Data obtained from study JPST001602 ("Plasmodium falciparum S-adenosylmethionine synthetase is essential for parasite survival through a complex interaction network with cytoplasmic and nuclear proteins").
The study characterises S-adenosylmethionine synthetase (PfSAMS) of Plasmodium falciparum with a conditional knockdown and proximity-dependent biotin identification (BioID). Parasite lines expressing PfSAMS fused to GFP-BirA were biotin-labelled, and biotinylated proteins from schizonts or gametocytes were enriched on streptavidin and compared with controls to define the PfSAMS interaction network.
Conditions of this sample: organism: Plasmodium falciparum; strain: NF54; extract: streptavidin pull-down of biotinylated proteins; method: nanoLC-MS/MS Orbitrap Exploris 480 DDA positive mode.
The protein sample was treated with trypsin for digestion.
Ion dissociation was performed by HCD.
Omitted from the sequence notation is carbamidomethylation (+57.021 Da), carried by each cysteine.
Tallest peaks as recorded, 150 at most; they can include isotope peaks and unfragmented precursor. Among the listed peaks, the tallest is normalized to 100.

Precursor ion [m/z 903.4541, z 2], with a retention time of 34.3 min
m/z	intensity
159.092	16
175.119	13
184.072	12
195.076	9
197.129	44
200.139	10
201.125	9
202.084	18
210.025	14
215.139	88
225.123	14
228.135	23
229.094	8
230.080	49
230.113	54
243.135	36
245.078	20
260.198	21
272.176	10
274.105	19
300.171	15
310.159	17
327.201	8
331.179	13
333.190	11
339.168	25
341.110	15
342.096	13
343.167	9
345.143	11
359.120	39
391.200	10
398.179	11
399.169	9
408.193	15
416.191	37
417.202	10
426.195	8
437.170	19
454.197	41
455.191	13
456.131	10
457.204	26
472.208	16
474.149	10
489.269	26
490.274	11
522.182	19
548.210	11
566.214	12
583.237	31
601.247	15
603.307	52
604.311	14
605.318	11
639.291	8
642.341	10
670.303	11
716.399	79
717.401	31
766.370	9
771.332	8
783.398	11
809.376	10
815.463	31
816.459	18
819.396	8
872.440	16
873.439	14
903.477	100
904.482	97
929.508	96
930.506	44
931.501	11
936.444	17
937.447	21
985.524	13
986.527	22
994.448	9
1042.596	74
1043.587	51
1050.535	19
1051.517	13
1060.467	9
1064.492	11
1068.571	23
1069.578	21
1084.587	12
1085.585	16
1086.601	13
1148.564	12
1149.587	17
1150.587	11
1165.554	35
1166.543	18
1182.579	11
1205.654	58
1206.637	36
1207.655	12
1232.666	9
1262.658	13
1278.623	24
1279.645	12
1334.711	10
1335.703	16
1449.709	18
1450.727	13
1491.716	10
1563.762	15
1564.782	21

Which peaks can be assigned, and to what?
215.139 a2+, 225.123 b2-H2O+, 243.135 b2+, 260.198 y2+, 327.201 int. LNV, 339.168 b3-H2O+, 341.110 int. NDE-H2O, 359.120 int. NDE, 391.200 int. YLN, 454.197 b4-H2O+, 457.204 int. LNND, 472.208 b4+, 489.269 y4+, 490.274 y4+ 13C, 522.182 int. NDEY, 583.237 b5-H2O+, 601.247 b5+, 603.307 y5+, 604.311 y5+ 13C, 605.318 y5+ 13C2, 716.399 y6+, 717.401 y6+ 13C, 815.463 y7+, 816.459 y7+ 13C, 929.508 y8+, 930.506 y8+ 13C, 931.501 y8+ 13C2, 1042.596 y9+, 1205.654 y10+, 1334.711 y11+, 1449.709 y12+, 1563.762 y13+

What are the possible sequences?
{"EINDEYLNVLNNDIK": "99%"}

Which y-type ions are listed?
y2, y4, y5, y6, y7, y8, y9, y10, y11, y12 and y13.